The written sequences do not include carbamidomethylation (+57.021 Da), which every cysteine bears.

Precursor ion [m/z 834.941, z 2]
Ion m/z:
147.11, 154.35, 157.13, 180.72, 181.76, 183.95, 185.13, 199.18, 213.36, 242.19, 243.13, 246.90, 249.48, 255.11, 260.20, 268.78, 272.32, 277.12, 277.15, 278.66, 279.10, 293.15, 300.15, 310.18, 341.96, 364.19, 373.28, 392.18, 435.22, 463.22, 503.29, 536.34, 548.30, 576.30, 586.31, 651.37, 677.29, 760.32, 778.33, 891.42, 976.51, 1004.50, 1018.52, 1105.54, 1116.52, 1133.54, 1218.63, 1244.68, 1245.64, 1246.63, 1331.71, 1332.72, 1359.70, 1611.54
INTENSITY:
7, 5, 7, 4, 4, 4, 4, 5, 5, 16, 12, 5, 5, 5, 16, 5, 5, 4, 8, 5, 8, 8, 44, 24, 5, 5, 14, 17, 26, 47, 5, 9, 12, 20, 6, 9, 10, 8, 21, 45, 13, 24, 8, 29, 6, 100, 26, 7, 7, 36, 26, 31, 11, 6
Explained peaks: 310.18 = y2 +KY, 536.34 = y4 +LL, 677.29 = b5, 778.33 = b6 +T, 891.42 = b7 +L, 1004.50 = b8 +L, 1133.54 = b9 +E, 1246.63 = b10 +L, 293.15 = y2-NH3, 255.11 = b2-NH3, 760.32 = b6-H2O, 1116.52 = b9-NH3, 976.51 = a8, 1105.54 = a9, 1218.63 = a10
Proposed peptide: DRFEETLLELLKY [high, 99%]
Elemental formula: C77H121N17O24
Backbone bonds with an ion: 7 of 12
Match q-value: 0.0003
Source protein: Dehydrogenase, E1 component (Fjoh_2840, A5FG15)
Position in protein: 646-658
Protein's organism: Flavobacterium johnsoniae

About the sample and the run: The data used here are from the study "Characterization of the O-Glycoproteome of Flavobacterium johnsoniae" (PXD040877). Organism: Flavobacterium johnsoniae UW101. The sample: strain: UW101; material: soluble fraction; extract: SDS-PAGE gel bands, trypsin digest. Cleavage enzyme: trypsin. The measurements were made on Orbitrap Fusion Lumos.